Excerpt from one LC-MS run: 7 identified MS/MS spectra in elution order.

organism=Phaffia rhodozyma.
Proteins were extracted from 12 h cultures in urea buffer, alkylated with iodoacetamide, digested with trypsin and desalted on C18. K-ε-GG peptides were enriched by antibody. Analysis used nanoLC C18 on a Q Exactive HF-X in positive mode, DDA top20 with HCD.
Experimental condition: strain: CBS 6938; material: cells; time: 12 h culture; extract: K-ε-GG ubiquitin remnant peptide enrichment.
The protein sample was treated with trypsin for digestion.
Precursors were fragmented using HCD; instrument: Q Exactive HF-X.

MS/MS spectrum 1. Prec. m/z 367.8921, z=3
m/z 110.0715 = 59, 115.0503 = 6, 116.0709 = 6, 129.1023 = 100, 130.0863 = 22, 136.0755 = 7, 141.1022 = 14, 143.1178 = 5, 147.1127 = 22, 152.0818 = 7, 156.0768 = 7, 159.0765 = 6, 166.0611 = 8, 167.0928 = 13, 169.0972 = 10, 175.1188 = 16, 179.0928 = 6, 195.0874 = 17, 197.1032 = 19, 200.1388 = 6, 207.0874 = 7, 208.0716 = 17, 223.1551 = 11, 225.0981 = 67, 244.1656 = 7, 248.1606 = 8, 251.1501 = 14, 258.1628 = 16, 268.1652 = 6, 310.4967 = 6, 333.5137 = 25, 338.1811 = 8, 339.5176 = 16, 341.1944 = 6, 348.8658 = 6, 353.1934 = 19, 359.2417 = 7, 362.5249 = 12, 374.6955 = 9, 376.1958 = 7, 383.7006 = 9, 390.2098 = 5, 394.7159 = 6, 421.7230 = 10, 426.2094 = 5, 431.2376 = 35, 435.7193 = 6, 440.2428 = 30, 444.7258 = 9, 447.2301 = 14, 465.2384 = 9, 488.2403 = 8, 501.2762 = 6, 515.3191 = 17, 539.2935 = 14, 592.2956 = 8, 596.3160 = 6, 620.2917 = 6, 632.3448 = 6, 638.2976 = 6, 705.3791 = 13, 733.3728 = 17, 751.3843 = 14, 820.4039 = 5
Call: KASTAKPAVTK (good)
Modified residues: none; Organism: Phaffia rhodozyma
Labelled peaks:
m/z 110.0715 = 59 unknown, 115.0503 = 6 unknown, 116.0709 = 6 y2-NH3^2+, 129.1023 = 100 y1-H2O, 130.0863 = 22 y1-NH3, 136.0755 = 7 unknown, 141.1022 = 14 unknown, 143.1178 = 5 unknown, 147.1127 = 22 y1, 152.0818 = 7 unknown, 156.0768 = 7 unknown, 159.0765 = 6 unknown, 166.0611 = 8 unknown, 167.0928 = 13 unknown, 169.0972 = 10 unknown, 175.1188 = 16 unknown, 179.0928 = 6 unknown, 195.0874 = 17 unknown, 197.1032 = 19 unknown, 200.1388 = 6 b2, 207.0874 = 7 unknown, 208.0716 = 17 unknown, 223.1551 = 11 unknown, 225.0981 = 67 unknown, 244.1656 = 7 unknown, 248.1606 = 8 y2, 251.1501 = 14 unknown, 258.1628 = 16 y5^2+, 268.1652 = 6 unknown, 310.4967 = 6 unknown, 333.5137 = 25 unknown, 338.1811 = 8 unknown, 339.5176 = 16 unknown, 341.1944 = 6 unknown, 348.8658 = 6 unknown, 353.1934 = 19 unknown, 359.2417 = 7 unknown, 362.5249 = 12 unknown, 374.6955 = 9 unknown, 376.1958 = 7 unknown, 383.7006 = 9 unknown, 390.2098 = 5 unknown, 394.7159 = 6 unknown, 421.7230 = 10 unknown, 426.2094 = 5 unknown, 431.2376 = 35 unknown, 435.7193 = 6 unknown, 440.2428 = 30 unknown, 444.7258 = 9 unknown, 447.2301 = 14 unknown, 465.2384 = 9 unknown, 488.2403 = 8 unknown, 501.2762 = 6 unknown, 515.3191 = 17 y5, 539.2935 = 14 unknown, 592.2956 = 8 unknown, 596.3160 = 6 unknown, 620.2917 = 6 unknown, 632.3448 = 6 unknown, 638.2976 = 6 unknown, 705.3791 = 13 unknown, 733.3728 = 17 unknown, 751.3843 = 14 unknown, 820.4039 = 5 unknown

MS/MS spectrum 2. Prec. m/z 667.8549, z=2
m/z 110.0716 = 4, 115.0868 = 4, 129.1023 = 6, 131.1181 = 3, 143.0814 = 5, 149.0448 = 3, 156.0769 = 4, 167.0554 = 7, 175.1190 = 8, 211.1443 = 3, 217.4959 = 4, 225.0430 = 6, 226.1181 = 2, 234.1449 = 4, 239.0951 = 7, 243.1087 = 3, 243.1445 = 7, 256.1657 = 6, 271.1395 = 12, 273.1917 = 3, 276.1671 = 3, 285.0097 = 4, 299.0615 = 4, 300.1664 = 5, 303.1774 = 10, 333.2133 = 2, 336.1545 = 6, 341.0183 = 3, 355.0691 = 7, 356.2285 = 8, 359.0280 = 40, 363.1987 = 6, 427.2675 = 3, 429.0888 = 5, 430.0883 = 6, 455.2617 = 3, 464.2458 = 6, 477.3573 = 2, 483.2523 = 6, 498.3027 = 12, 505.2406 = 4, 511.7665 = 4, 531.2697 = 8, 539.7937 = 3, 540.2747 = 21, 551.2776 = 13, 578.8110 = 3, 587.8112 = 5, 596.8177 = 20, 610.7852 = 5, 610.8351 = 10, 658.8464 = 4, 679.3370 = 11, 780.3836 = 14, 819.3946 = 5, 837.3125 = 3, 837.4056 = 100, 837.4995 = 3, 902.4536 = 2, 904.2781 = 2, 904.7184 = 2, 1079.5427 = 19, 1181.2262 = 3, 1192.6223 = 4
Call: AALK(+114.04)GTQSTSTR (firm)
Modified residues: a diglycine remnant of ubiquitin on K4; Organism: Phaffia rhodozyma
Labelled peaks:
m/z 110.0716 = 4 unknown, 115.0868 = 4 a2, 129.1023 = 6 unknown, 131.1181 = 3 unknown, 143.0814 = 5 b2, 149.0448 = 3 unknown, 156.0769 = 4 unknown, 167.0554 = 7 unknown, 175.1190 = 8 y1, 211.1443 = 3 unknown, 217.4959 = 4 unknown, 225.0430 = 6 unknown, 226.1181 = 2 unknown, 234.1449 = 4 unknown, 239.0951 = 7 unknown, 243.1087 = 3 unknown, 243.1445 = 7 unknown, 256.1657 = 6 b3, 271.1395 = 12 unknown, 273.1917 = 3 unknown, 276.1671 = 3 y2, 285.0097 = 4 unknown, 299.0615 = 4 unknown, 300.1664 = 5 K(+114.04)G internal, 303.1774 = 10 unknown, 333.2133 = 2 unknown, 336.1545 = 6 unknown, 341.0183 = 3 unknown, 355.0691 = 7 unknown, 356.2285 = 8 LK(+114.04) internal, 359.0280 = 40 unknown, 363.1987 = 6 y3, 427.2675 = 3 ALK(+114.04) internal, 429.0888 = 5 unknown, 430.0883 = 6 unknown, 455.2617 = 3 unknown, 464.2458 = 6 y4, 477.3573 = 2 unknown, 483.2523 = 6 unknown, 498.3027 = 12 b4, 505.2406 = 4 unknown, 511.7665 = 4 unknown, 531.2697 = 8 y9-H2O^2+, 539.7937 = 3 unknown, 540.2747 = 21 y9^2+, 551.2776 = 13 y5, 578.8110 = 3 unknown, 587.8112 = 5 y10-H2O^2+, 596.8177 = 20 y10^2+, 610.7852 = 5 unknown, 610.8351 = 10 unknown, 658.8464 = 4 p-H2O^2+, 679.3370 = 11 y6, 780.3836 = 14 y7, 819.3946 = 5 y8-H2O, 837.3125 = 3 unknown, 837.4056 = 100 y8, 837.4995 = 3 unknown, 902.4536 = 2 unknown, 904.2781 = 2 unknown, 904.7184 = 2 unknown, 1079.5427 = 19 y9, 1181.2262 = 3 unknown, 1192.6223 = 4 y10

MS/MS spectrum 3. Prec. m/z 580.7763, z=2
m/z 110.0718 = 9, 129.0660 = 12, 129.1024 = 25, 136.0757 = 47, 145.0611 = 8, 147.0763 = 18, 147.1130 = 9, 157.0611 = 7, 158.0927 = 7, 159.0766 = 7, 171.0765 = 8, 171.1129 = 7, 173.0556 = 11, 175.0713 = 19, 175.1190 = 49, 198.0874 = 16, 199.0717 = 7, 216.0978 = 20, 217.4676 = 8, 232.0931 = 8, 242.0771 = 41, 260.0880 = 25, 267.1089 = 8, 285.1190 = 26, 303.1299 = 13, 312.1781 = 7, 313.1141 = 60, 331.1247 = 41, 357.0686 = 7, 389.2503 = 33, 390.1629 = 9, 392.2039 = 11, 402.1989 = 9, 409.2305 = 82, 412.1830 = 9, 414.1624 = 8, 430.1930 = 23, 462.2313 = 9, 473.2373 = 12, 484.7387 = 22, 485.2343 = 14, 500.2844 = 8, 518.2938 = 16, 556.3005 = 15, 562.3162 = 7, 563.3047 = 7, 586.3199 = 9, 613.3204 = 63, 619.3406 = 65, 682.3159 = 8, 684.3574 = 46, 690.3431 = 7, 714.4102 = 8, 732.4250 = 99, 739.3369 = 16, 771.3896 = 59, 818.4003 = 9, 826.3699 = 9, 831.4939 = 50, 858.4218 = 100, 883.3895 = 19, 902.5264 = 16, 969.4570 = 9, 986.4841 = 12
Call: SSQSSAGFPHR (firm)
Modified residues: none; Organism: Phaffia rhodozyma
Labelled peaks:
m/z 110.0718 = 9 imm(H), 129.0660 = 12 AG internal, 129.1024 = 25 unknown, 136.0757 = 47 unknown, 145.0611 = 8 unknown, 147.0763 = 18 a2, 147.1130 = 9 unknown, 157.0611 = 7 b2-H2O, 158.0927 = 7 y1-NH3, 159.0766 = 7 SA internal, 171.0765 = 8 unknown, 171.1129 = 7 unknown, 173.0556 = 11 unknown, 175.0713 = 19 b2, 175.1190 = 49 y1, 198.0874 = 16 SQ-H2O internal, 199.0717 = 7 unknown, 216.0978 = 20 SQ internal, 217.4676 = 8 unknown, 232.0931 = 8 unknown, 242.0771 = 41 unknown, 260.0880 = 25 unknown, 267.1089 = 8 unknown, 285.1190 = 26 b3-H2O, 303.1299 = 13 b3, 312.1781 = 7 y2, 313.1141 = 60 unknown, 331.1247 = 41 unknown, 357.0686 = 7 unknown, 389.2503 = 33 unknown, 390.1629 = 9 b4, 392.2039 = 11 y3-NH3, 402.1989 = 9 unknown, 409.2305 = 82 y3, 412.1830 = 9 unknown, 414.1624 = 8 unknown, 430.1930 = 23 unknown, 462.2313 = 9 unknown, 473.2373 = 12 unknown, 484.7387 = 22 y9-H2O^2+, 485.2343 = 14 y9-NH3^2+, 500.2844 = 8 unknown, 518.2938 = 16 unknown, 556.3005 = 15 y4, 562.3162 = 7 unknown, 563.3047 = 7 unknown, 586.3199 = 9 unknown, 613.3204 = 63 y5, 619.3406 = 65 unknown, 682.3159 = 8 unknown, 684.3574 = 46 y6, 690.3431 = 7 unknown, 714.4102 = 8 unknown, 732.4250 = 99 unknown, 739.3369 = 16 unknown, 771.3896 = 59 y7, 818.4003 = 9 unknown, 826.3699 = 9 unknown, 831.4939 = 50 unknown, 858.4218 = 100 y8, 883.3895 = 19 unknown, 902.5264 = 16 unknown, 969.4570 = 9 y9-NH3, 986.4841 = 12 y9
Likely also present: GGYGSGGYGGGGSK (2+), giving y1 147.1130, y6 462.2313, y8 682.3159, y9 739.3369, y10 826.3699, y11 883.3895

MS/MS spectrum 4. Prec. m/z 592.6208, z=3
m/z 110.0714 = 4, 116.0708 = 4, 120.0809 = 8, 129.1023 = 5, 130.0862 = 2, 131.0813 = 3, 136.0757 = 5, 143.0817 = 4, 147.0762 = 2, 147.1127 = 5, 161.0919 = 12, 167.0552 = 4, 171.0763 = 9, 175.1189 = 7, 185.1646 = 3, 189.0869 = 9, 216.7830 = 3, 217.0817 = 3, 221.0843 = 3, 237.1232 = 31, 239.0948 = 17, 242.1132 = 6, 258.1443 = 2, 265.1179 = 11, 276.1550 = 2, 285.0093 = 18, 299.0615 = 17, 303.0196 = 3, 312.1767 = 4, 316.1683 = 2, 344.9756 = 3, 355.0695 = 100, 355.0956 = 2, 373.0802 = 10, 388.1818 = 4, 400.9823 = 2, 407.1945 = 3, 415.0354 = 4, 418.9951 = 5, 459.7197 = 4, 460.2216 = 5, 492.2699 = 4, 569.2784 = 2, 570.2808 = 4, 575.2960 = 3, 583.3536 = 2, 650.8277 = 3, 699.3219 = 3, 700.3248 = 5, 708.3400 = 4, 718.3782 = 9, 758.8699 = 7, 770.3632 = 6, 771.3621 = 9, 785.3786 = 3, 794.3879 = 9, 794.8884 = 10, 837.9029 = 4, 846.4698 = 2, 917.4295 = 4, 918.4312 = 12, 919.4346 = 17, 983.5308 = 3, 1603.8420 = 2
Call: TSATDTTDHKPTLMEK (firm)
Modified residues: none; Organism: Phaffia rhodozyma
Labelled peaks:
m/z 110.0714 = 4 imm(H), 116.0708 = 4 unknown, 120.0809 = 8 unknown, 129.1023 = 5 y1-H2O, 130.0862 = 2 y1-NH3, 131.0813 = 3 unknown, 136.0757 = 5 unknown, 143.0817 = 4 unknown, 147.0762 = 2 unknown, 147.1127 = 5 y1, 161.0919 = 12 a2, 167.0552 = 4 unknown, 171.0763 = 9 b2-H2O, 175.1189 = 7 unknown, 185.1646 = 3 unknown, 189.0869 = 9 b2, 216.7830 = 3 unknown, 217.0817 = 3 unknown, 221.0843 = 3 unknown, 237.1232 = 31 unknown, 239.0948 = 17 unknown, 242.1132 = 6 b3-H2O, 258.1443 = 2 y2-H2O, 265.1179 = 11 unknown, 276.1550 = 2 y2, 285.0093 = 18 unknown, 299.0615 = 17 unknown, 303.0196 = 3 unknown, 312.1767 = 4 unknown, 316.1683 = 2 unknown, 344.9756 = 3 unknown, 355.0695 = 100 unknown, 355.0956 = 2 unknown, 373.0802 = 10 unknown, 388.1818 = 4 unknown, 400.9823 = 2 unknown, 407.1945 = 3 y3, 415.0354 = 4 unknown, 418.9951 = 5 unknown, 459.7197 = 4 unknown, 460.2216 = 5 unknown, 492.2699 = 4 y8^2+, 569.2784 = 2 unknown, 570.2808 = 4 unknown, 575.2960 = 3 unknown, 583.3536 = 2 unknown, 650.8277 = 3 y11^2+, 699.3219 = 3 unknown, 700.3248 = 5 unknown, 708.3400 = 4 y12^2+, 718.3782 = 9 y6, 758.8699 = 7 y13^2+, 770.3632 = 6 unknown, 771.3621 = 9 unknown, 785.3786 = 3 y14-H2O^2+, 794.3879 = 9 y14^2+, 794.8884 = 10 y14^2+ M+1, 837.9029 = 4 y15^2+, 846.4698 = 2 y7, 917.4295 = 4 unknown, 918.4312 = 12 unknown, 919.4346 = 17 unknown, 983.5308 = 3 y8, 1603.8420 = 2 unknown

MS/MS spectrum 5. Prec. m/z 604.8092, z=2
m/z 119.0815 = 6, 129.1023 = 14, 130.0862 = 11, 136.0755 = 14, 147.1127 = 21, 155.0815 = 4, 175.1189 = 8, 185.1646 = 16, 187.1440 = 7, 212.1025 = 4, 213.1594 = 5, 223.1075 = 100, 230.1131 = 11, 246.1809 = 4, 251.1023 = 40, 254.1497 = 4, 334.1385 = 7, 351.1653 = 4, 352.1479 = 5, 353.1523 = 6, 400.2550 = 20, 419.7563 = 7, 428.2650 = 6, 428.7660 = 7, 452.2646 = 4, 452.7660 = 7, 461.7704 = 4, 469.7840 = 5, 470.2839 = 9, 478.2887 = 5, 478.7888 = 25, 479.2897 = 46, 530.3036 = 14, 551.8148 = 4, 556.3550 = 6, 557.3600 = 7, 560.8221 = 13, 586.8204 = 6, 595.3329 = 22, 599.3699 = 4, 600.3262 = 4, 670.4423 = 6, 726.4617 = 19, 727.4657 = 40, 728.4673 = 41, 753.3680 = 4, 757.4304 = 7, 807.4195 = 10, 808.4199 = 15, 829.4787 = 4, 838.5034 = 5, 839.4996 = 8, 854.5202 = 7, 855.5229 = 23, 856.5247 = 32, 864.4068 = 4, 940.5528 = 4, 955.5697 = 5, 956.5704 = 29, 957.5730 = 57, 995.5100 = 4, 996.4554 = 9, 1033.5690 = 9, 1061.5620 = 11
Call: VLDQC(+57.02)K(+114.04)FGK (good)
Modified residues: carbamidomethylation on C5 and a diglycine remnant of ubiquitin on K6; Organism: Phaffia rhodozyma
Labelled peaks:
m/z 119.0815 = 6 unknown, 129.1023 = 14 y1-H2O, 130.0862 = 11 y1-NH3, 136.0755 = 14 unknown, 147.1127 = 21 y1, 155.0815 = 4 unknown, 175.1189 = 8 unknown, 185.1646 = 16 a2, 187.1440 = 7 unknown, 212.1025 = 4 unknown, 213.1594 = 5 b2, 223.1075 = 100 unknown, 230.1131 = 11 unknown, 246.1809 = 4 unknown, 251.1023 = 40 unknown, 254.1497 = 4 unknown, 334.1385 = 7 unknown, 351.1653 = 4 unknown, 352.1479 = 5 unknown, 353.1523 = 6 unknown, 400.2550 = 20 unknown, 419.7563 = 7 unknown, 428.2650 = 6 unknown, 428.7660 = 7 unknown, 452.2646 = 4 unknown, 452.7660 = 7 unknown, 461.7704 = 4 unknown, 469.7840 = 5 unknown, 470.2839 = 9 unknown, 478.2887 = 5 unknown, 478.7888 = 25 unknown, 479.2897 = 46 unknown, 530.3036 = 14 unknown, 551.8148 = 4 unknown, 556.3550 = 6 unknown, 557.3600 = 7 unknown, 560.8221 = 13 unknown, 586.8204 = 6 unknown, 595.3329 = 22 unknown, 599.3699 = 4 unknown, 600.3262 = 4 unknown, 670.4423 = 6 unknown, 726.4617 = 19 unknown, 727.4657 = 40 unknown, 728.4673 = 41 unknown, 753.3680 = 4 y5, 757.4304 = 7 unknown, 807.4195 = 10 unknown, 808.4199 = 15 unknown, 829.4787 = 4 unknown, 838.5034 = 5 unknown, 839.4996 = 8 unknown, 854.5202 = 7 unknown, 855.5229 = 23 unknown, 856.5247 = 32 unknown, 864.4068 = 4 y6-NH3, 940.5528 = 4 unknown, 955.5697 = 5 unknown, 956.5704 = 29 unknown, 957.5730 = 57 unknown, 995.5100 = 4 unknown, 996.4554 = 9 y7, 1033.5690 = 9 unknown, 1061.5620 = 11 unknown

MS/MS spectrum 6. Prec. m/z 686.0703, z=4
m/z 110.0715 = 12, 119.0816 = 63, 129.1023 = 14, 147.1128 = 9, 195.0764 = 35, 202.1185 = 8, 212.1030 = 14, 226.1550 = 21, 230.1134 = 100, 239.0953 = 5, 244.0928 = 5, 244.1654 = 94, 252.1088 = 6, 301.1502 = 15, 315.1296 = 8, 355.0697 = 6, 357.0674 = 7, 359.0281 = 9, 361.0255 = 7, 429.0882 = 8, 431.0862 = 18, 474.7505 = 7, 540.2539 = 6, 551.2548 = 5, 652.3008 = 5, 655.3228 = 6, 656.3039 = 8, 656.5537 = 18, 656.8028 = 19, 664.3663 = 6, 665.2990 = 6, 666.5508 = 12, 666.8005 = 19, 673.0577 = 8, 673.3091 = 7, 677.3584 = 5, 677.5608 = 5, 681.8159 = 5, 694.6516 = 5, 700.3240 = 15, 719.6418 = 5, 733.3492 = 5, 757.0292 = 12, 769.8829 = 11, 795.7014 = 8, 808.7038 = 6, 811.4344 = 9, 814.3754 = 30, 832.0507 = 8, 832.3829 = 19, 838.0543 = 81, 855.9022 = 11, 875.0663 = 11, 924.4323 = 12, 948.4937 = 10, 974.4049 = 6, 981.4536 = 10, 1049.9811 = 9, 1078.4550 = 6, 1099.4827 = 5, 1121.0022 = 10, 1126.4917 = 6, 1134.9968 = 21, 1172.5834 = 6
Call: TQAGDAVHNHGDTQHSHHFYSGLPK (firm)
Modified residues: none
Labelled peaks:
m/z 110.0715 = 12 imm(H), 119.0816 = 63 unknown, 129.1023 = 14 y1-H2O, 147.1128 = 9 y1, 195.0764 = 35 unknown, 202.1185 = 8 a2, 212.1030 = 14 b2-H2O, 226.1550 = 21 y2-H2O, 230.1134 = 100 b2, 239.0953 = 5 unknown, 244.0928 = 5 AGD internal, 244.1654 = 94 y2, 252.1088 = 6 HN internal, 301.1502 = 15 b3, 315.1296 = 8 AGDA internal, 355.0697 = 6 unknown, 357.0674 = 7 unknown, 359.0281 = 9 unknown, 361.0255 = 7 unknown, 429.0882 = 8 unknown, 431.0862 = 18 unknown, 474.7505 = 7 y8^2+, 540.2539 = 6 unknown, 551.2548 = 5 unknown, 652.3008 = 5 unknown, 655.3228 = 6 y11^2+, 656.3039 = 8 unknown, 656.5537 = 18 unknown, 656.8028 = 19 unknown, 664.3663 = 6 y6, 665.2990 = 6 unknown, 666.5508 = 12 unknown, 666.8005 = 19 unknown, 673.0577 = 8 unknown, 673.3091 = 7 unknown, 677.3584 = 5 unknown, 677.5608 = 5 unknown, 681.8159 = 5 p-NH3^4+, 694.6516 = 5 unknown, 700.3240 = 15 y18^3+, 719.6418 = 5 unknown, 733.3492 = 5 y19^3+, 757.0292 = 12 y20^3+, 769.8829 = 11 y13^2+, 795.7014 = 8 unknown, 808.7038 = 6 unknown, 811.4344 = 9 y7, 814.3754 = 30 y22^3+, 832.0507 = 8 unknown, 832.3829 = 19 unknown, 838.0543 = 81 y23^3+, 855.9022 = 11 y15^2+, 875.0663 = 11 unknown, 924.4323 = 12 y16^2+, 948.4937 = 10 y8, 974.4049 = 6 unknown, 981.4536 = 10 y17^2+, 1049.9811 = 9 y18^2+, 1078.4550 = 6 unknown, 1099.4827 = 5 unknown, 1121.0022 = 10 unknown, 1126.4917 = 6 unknown, 1134.9968 = 21 unknown, 1172.5834 = 6 y10

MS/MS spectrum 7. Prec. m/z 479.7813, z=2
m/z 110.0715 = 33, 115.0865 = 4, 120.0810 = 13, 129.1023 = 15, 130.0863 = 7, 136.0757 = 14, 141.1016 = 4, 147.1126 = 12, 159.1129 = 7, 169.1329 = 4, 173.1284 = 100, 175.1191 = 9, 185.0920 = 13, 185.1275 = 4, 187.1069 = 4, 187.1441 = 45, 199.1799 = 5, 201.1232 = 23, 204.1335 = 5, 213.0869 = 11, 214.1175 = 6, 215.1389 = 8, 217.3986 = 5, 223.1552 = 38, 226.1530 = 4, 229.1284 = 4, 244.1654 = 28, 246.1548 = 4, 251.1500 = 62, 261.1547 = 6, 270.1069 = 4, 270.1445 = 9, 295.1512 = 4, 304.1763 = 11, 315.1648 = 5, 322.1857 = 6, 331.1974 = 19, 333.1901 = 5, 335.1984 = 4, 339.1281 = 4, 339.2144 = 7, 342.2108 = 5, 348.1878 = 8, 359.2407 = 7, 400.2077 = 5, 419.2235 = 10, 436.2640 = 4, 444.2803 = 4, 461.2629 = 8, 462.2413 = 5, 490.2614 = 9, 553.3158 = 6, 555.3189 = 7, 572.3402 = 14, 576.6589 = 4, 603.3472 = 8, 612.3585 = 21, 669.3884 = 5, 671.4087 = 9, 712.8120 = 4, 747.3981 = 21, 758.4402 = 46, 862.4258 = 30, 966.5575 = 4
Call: SLSVQLSPK (firm)
Modified residues: none; Organism: Phaffia rhodozyma
Labelled peaks:
m/z 110.0715 = 33 unknown, 115.0865 = 4 unknown, 120.0810 = 13 unknown, 129.1023 = 15 y1-H2O, 130.0863 = 7 y1-NH3, 136.0757 = 14 unknown, 141.1016 = 4 unknown, 147.1126 = 12 y1, 159.1129 = 7 unknown, 169.1329 = 4 unknown, 173.1284 = 100 a2, 175.1191 = 9 unknown, 185.0920 = 13 unknown, 185.1275 = 4 unknown, 187.1069 = 4 unknown, 187.1441 = 45 unknown, 199.1799 = 5 unknown, 201.1232 = 23 b2, 204.1335 = 5 unknown, 213.0869 = 11 unknown, 214.1175 = 6 unknown, 215.1389 = 8 unknown, 217.3986 = 5 unknown, 223.1552 = 38 unknown, 226.1530 = 4 y2-H2O, 229.1284 = 4 unknown, 244.1654 = 28 y2, 246.1548 = 4 unknown, 251.1500 = 62 unknown, 261.1547 = 6 unknown, 270.1069 = 4 unknown, 270.1445 = 9 b3-H2O, 295.1512 = 4 unknown, 304.1763 = 11 unknown, 315.1648 = 5 SVQ internal, 322.1857 = 6 unknown, 331.1974 = 19 y3, 333.1901 = 5 unknown, 335.1984 = 4 unknown, 339.1281 = 4 unknown, 339.2144 = 7 unknown, 342.2108 = 5 unknown, 348.1878 = 8 unknown, 359.2407 = 7 unknown, 400.2077 = 5 unknown, 419.2235 = 10 unknown, 436.2640 = 4 y8^2+, 444.2803 = 4 y4, 461.2629 = 8 unknown, 462.2413 = 5 unknown, 490.2614 = 9 unknown, 553.3158 = 6 unknown, 555.3189 = 7 y5-NH3, 572.3402 = 14 y5, 576.6589 = 4 unknown, 603.3472 = 8 unknown, 612.3585 = 21 unknown, 669.3884 = 5 unknown, 671.4087 = 9 y6, 712.8120 = 4 unknown, 747.3981 = 21 unknown, 758.4402 = 46 y7, 862.4258 = 30 unknown, 966.5575 = 4 unknown